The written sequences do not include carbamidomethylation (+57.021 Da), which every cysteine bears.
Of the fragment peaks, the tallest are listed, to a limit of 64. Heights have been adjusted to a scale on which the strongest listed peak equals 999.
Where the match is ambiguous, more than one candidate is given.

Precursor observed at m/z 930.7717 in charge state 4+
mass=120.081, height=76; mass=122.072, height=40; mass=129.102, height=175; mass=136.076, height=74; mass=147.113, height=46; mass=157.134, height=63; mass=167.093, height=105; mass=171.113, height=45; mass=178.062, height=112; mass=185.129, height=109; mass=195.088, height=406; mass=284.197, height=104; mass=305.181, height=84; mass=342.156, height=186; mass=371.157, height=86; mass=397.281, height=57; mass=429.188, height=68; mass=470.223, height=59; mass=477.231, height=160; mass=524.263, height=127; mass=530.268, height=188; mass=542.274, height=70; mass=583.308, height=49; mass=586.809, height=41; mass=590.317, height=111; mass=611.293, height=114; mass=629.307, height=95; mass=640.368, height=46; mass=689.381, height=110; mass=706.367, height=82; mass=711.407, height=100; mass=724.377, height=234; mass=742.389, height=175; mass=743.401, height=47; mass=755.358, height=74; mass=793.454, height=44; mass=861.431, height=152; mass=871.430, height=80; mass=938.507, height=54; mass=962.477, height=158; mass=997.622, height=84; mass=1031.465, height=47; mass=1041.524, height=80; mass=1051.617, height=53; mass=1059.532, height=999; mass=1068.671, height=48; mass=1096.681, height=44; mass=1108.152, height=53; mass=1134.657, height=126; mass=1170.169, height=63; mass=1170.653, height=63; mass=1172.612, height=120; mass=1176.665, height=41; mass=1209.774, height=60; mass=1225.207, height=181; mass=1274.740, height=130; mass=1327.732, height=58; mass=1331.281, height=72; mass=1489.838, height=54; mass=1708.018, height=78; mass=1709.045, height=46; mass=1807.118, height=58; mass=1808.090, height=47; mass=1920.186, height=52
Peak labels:
1059.532	y11+
195.088	b2+
724.377	b7-H2O+
530.268	y11++
342.156	b3+
1225.207	b23++
129.102	y1-H2O+
742.389	b7+
477.231	y5+
962.477	y10+
861.431	y9+
1274.740	b24++
524.263	b5-H2O+
1134.657	y22++
1172.612	y12+
611.293	b6-H2O+
590.317	y6+
689.381	y7+
185.129	int IA
167.093	a2+
284.197	int AVL
629.307	b6+
371.157	int PTGD
305.181	y3+
1041.524	y11-H2O+
120.081	F immonium
136.076	Y immonium
1331.281	b25++
542.274	b5+
429.188	b4+
157.134	int IA-CO
1170.169	y23++
470.223	int PTGDV
1327.732	y26++
938.507	b9+
1489.838	y29++
1051.617	b20++
1108.152	b21++
583.308	int PTGDVI
640.368	int PVKSDI
147.113	y1+
171.113	int VA
793.454	b22+++
586.809	y12++
ID: GHFSISIPVKSDIAPVARLLIYAVLPTGDVIGDSAK
Probability correct: 0.99
Also possible: none close
Elemental formula: C171H279N43O49 | Share of listed intensity explained: 82% | Protein match: Alpha-2-macroglobulin (A2M, P01023) | Residues the ladder does not order: G1-H2, P8-V9, S11-I13, P15-L20, G28-D29, G32-D33, S34-A35

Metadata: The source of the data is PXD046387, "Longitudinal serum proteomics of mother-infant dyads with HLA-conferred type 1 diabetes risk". The biological material was derived from Homo sapiens. Sample conditions: material: serum; clinical group: HLA-conferred type 1 diabetes risk. Peptides were produced with trypsin as the protease. How were the spectra acquired? On Q Exactive HF, using HCD.